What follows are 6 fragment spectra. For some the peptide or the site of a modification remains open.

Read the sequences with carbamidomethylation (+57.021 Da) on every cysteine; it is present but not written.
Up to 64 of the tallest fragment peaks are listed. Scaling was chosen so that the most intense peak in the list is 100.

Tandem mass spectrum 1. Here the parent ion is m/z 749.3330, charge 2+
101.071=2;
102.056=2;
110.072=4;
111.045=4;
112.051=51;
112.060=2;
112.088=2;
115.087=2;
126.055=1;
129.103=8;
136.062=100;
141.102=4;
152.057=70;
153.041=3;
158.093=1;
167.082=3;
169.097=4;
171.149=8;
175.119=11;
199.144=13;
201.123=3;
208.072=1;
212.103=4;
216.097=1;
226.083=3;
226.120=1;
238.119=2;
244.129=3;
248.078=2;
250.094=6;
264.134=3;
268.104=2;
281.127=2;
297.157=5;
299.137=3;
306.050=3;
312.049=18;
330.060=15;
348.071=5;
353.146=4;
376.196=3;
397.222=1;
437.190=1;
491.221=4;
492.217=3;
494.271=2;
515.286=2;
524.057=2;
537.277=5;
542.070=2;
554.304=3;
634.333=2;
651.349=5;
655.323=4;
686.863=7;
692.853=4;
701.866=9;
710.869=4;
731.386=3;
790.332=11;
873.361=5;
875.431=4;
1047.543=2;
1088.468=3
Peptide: none found

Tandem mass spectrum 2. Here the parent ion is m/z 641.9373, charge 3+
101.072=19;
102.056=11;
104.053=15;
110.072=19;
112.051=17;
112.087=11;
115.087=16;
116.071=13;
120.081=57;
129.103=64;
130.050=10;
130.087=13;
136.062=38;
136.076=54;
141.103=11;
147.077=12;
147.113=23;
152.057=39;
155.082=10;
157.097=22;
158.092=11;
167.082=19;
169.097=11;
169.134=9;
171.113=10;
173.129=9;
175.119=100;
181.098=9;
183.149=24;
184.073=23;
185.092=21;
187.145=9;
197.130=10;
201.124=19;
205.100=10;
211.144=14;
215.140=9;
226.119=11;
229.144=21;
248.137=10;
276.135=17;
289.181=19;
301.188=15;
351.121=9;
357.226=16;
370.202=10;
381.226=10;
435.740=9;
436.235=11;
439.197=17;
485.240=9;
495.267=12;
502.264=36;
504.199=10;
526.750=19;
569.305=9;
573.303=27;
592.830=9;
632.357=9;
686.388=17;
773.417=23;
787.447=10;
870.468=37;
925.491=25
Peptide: TMS[+79.9663]MAST[+79.9663]IAPSIAPTER (prob. 0.35) or TMS[+79.9663]MAS[+79.9663]TIAPSIAPTER (prob. 0.30) or TMSMAS[+79.9663]T[+79.9663]IAPSIAPTER (prob. 0.15) or T[+79.9663]MSMAST[+79.9663]IAPSIAPTER (prob. 0.10)
The site of the modification is ambiguous.
Peaks accounted for, taking the likeliest candidate:
mz,ion
175.12,y1
870.47,y8
502.26,y4
573.30,y5
773.42,y7
686.39,y6
104.05,M immonium
158.09,y1-NH3
112.09,R-NH3 immonium
102.06,E immonium
205.10,a2
504.20,b5-H3PO4
435.74,y8++
485.24,y4-NH3

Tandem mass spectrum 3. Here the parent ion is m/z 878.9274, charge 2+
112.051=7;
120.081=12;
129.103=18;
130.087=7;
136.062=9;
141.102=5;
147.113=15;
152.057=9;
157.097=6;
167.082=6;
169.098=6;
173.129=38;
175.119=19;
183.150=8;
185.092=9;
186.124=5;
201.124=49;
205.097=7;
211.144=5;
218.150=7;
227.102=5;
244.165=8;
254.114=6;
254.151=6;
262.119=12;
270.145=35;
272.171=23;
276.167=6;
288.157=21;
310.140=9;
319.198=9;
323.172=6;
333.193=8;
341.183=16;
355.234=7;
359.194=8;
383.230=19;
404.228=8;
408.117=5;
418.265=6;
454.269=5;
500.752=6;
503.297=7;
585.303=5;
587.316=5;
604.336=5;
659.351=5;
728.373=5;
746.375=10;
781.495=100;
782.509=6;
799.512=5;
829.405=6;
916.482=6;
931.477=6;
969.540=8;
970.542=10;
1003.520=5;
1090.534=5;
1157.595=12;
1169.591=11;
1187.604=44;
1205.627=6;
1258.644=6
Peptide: SISLAPSSGLSS[+79.9663]SVQTR (prob. 0.45) or SISLAPSSGLSSS[+79.9663]VQTR (prob. 0.35) or SISLAPSSGLS[+79.9663]SSVQTR (prob. 0.15)
The site of the modification is ambiguous.
Peaks accounted for, taking the likeliest candidate:
mz,ion
201.12,b2
1187.60,y12-H3PO4
173.13,a2
270.15,b3-H2O
288.16,b3
175.12,y1
383.23,b4-H2O
746.38,y7-H3PO4
404.23,y3
503.30,y4
916.48,y9-H3PO4
276.17,y2
1258.64,y13-H3PO4
1003.52,y10-H3PO4
454.27,b5-H2O
659.35,y6-H3PO4

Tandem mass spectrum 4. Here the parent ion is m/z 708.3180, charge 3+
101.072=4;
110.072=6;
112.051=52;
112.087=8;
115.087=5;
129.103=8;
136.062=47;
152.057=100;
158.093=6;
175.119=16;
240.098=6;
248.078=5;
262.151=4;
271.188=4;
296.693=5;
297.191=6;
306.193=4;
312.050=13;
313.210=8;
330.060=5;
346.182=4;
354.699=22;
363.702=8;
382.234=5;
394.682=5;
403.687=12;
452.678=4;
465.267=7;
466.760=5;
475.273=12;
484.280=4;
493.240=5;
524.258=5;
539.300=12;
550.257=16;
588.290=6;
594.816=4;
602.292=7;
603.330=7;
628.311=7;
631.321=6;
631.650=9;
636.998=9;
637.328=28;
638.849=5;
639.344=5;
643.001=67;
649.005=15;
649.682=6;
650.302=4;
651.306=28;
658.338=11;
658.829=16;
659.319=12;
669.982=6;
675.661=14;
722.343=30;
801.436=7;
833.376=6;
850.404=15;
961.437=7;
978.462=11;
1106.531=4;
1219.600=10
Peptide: RRS[+79.9663]T[+79.9663]KDLQQQATGSSGSR (prob. 0.99)
Molecular formula: C76H137N31O36P2
Theoretical neutral mass: 2121.9318 Da
Bonds covered: 11 of 17
Order not shown by the fragments: S3-D6, S14-G16
Peaks accounted for:
mz,ion
722.34,y8
651.31,y7
175.12,y1
550.26,y6
850.40,y9
675.66,precursor-H3PO4+++
403.69,b6-H3PO4++
978.46,y10
1219.60,y12
112.09,R-NH3 immonium
313.21,b2
961.44,y10-NH3
588.29,b9-H3PO4++
833.38,y9-NH3
158.09,y1-NH3
524.26,b8-H3PO4++
382.23,b3-H3PO4
493.24,y5
101.07,Q immonium
452.68,b6++
1106.53,y11
262.15,y2

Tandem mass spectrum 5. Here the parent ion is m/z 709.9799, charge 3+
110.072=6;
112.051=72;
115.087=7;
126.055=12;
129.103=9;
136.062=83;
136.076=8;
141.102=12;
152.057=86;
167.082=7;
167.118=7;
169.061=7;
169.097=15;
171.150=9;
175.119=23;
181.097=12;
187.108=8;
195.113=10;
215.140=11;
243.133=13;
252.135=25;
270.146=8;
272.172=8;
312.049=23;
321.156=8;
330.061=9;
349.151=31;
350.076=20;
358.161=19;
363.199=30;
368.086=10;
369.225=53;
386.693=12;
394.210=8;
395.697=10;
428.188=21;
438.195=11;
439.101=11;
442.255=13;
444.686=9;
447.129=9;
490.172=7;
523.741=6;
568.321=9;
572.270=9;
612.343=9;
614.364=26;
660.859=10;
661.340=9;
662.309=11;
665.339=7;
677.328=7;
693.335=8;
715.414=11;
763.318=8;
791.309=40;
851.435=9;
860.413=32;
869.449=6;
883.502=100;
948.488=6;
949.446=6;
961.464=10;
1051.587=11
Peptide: DRSS[+79.9663]PPAPPPPPSAGS[+79.9663]TPPR (prob. 0.30) or DRSS[+79.9663]PPAPPPPPSAGST[+79.9663]PPR (prob. 0.25) or DRSS[+79.9663]PPAPPPPPS[+79.9663]AGSTPPR (prob. 0.25) or DRS[+79.9663]SPPAPPPPPSAGS[+79.9663]TPPR (prob. 0.05)
The site of the modification is ambiguous.
Peaks accounted for, taking the likeliest candidate:
mz,ion
369.23,y3
791.31,b7
175.12,y1
428.19,b4-H3PO4
395.70,b8-H3PO4++
444.69,b8++
572.27,y11++
851.44,y9-H3PO4
272.17,y2
763.32,a7
693.34,b7-H3PO4
677.33,precursor-H3PO4+++
948.49,y10-H3PO4
523.74,y10++

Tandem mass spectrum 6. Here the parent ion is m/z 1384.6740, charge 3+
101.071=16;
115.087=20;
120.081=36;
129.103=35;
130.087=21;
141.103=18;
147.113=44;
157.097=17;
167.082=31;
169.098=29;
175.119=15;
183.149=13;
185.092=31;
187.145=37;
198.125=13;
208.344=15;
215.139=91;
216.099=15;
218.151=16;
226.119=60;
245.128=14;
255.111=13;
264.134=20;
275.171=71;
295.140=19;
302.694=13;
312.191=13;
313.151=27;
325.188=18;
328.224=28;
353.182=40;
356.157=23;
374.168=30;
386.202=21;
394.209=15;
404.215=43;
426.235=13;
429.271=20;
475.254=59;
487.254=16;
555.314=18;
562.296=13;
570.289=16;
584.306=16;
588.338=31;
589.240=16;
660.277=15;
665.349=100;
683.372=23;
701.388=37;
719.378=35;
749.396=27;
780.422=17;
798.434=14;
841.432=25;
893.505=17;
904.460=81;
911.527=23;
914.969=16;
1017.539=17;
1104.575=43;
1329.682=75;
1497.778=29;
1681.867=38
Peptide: none found

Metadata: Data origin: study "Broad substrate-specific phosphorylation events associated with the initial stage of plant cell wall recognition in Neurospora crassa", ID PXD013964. The sample under study is from Neurospora crassa. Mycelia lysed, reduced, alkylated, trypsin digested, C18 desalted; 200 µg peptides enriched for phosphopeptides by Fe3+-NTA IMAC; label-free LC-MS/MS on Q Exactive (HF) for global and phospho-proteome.